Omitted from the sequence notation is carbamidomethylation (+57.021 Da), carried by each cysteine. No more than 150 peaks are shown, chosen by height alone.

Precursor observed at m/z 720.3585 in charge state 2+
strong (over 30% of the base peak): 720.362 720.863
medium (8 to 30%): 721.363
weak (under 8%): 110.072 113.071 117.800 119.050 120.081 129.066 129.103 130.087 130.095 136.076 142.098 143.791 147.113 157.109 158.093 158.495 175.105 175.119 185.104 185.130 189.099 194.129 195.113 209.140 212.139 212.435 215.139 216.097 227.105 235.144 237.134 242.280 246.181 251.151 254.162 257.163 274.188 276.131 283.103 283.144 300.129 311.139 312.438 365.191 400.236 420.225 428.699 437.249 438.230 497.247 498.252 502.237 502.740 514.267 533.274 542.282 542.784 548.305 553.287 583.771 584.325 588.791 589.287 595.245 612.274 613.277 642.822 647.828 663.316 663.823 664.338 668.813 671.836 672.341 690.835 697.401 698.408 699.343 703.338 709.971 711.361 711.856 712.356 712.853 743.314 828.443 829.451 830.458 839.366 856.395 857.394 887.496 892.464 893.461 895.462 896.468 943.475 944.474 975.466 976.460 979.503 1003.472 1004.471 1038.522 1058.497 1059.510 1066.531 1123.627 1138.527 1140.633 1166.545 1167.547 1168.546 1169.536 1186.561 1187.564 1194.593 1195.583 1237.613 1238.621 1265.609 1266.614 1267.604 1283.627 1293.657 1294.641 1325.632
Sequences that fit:
- PRQDDMLFYVR (secure)
Formula: C64H98N18O18S; Monoisotopic mass: 1438.7027 Da; Precursor error: -0.2 ppm; Backbone bonds with an ion: 10 of 10; Source protein: Uncharacterized protein KIAA0930 (KIAA0930, Q6ICG6); Position in protein: 46-56
Peak labels: y1 = 175.119; y2 = 274.188; y3 = 437.249; y4 = 584.325; y5 = 697.401; y6 = 828.443; y7 = 943.475; y8 = 1058.497; y9 = 1186.561; y10(2+) = 671.836; b2 = 254.162; b4 = 497.247; b5 = 612.274; b6 = 743.314; b7 = 856.395; b7(2+) = 428.699; b8 = 1003.472; b8(2+) = 502.237; b9 = 1166.545; b9(2+) = 583.771; b10 = 1265.609; y1-H2O = 157.109; y1-NH3 = 158.093; y2-NH3 = 257.163; y3-NH3 = 420.225; y10-NH3 = 1325.632; y10-NH3(2+) = 663.316; b2-NH3 = 237.134; b3-NH3 = 365.191; b5-NH3 = 595.245; b7-NH3 = 839.366; a8 = 975.466; parent-H2O(2+) = 711.361; parent-NH3(2+) = 711.856; parent(2+) = 720.362; internal FY-CO = 283.144; internal FY = 311.139; F immonium = 120.081; Y immonium = 136.076; b4+i = 498.252; b8(2+)+i = 502.740; b5+i = 613.277; y10-NH3(2+)+i = 663.823; y10(2+)+i = 672.341; y5+i = 698.408; parent-NH3(2+)+i = 712.356; parent-NH3(2+)+2i = 712.853; parent(2+)+i = 720.863; parent(2+)+2i = 721.363; y6+i = 829.451; y6+2i = 830.458; b7+i = 857.394; y7+i = 944.474; b8+i = 1004.471; b9+i = 1167.547; b9+2i = 1168.546; y9+i = 1187.564; b10+i = 1266.614

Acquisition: This one is from Homo sapiens. For these spectra the fragmentation method was HCD.